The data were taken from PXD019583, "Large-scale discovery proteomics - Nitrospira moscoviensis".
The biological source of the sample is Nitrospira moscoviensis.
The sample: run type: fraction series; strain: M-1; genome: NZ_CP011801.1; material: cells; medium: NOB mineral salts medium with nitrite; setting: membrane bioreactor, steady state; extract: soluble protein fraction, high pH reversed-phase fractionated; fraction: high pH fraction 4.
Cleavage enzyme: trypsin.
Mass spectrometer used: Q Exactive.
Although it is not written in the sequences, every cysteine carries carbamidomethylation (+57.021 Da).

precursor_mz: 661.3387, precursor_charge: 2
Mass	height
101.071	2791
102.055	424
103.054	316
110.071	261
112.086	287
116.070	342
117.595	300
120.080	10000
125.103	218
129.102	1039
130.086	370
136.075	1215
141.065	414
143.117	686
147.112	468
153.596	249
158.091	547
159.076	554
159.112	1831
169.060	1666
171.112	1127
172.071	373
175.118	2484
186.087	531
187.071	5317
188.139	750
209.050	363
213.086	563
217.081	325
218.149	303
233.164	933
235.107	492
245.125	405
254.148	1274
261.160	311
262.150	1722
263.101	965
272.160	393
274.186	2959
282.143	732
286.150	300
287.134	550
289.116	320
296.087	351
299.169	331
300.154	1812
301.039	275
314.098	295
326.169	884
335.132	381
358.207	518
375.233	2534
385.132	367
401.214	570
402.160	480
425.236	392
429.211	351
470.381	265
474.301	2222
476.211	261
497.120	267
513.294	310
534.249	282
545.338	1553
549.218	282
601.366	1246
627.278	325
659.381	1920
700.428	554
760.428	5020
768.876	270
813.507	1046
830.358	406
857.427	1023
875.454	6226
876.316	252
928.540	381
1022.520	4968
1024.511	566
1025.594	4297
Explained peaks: 175.118 (y(1) +R) | 262.150 (y(2) +S) | 375.233 (y(3) +L) | 474.301 (y(4) +V) | 545.338 (y(5) +A) | 659.381 (y(6) +N) | 760.428 (y(7) +T) | 875.454 (y(8) +D) | 1022.520 (y(9) +F) | 187.071 (b(2) +EG) | 300.154 (b(3) +L) | 158.091 (y(1)-17) | 245.125 (y(2)-17) | 358.207 (y(3)-17) | 169.060 (b(2)-18) | 282.143 (b(3)-18) | 429.211 (b(4)-18) | 830.358 (b(8)-18) | 102.055 (a(1)) | 159.076 (a(2)) | 272.160 (a(3)) | 143.117 (int GL-28) | 171.112 (int GL) | 186.087 (int NA) | 217.081 (int DT) | 233.164 (int LF-28) | 235.107 (int FD-28) | 261.160 (int LF) | 263.101 (int FD) | 287.134 (int TNA) | 402.160 (int DTNA) | 112.086 (imm(R-17)) | 120.080 (imm(F))
Candidate: EGLFDTNAVLSR [0.99]
Chemical formula: C57H92N16O20 | Calculated monoisotopic mass: 1320.6674 Da | Precursor mass error: -3.4 ppm | Matched intensity: 64% | Backbone bonds with an ion: 10 of 11 | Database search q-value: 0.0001 | Organism: Nitrospira moscoviensis | Order not shown by the fragments: E1-G2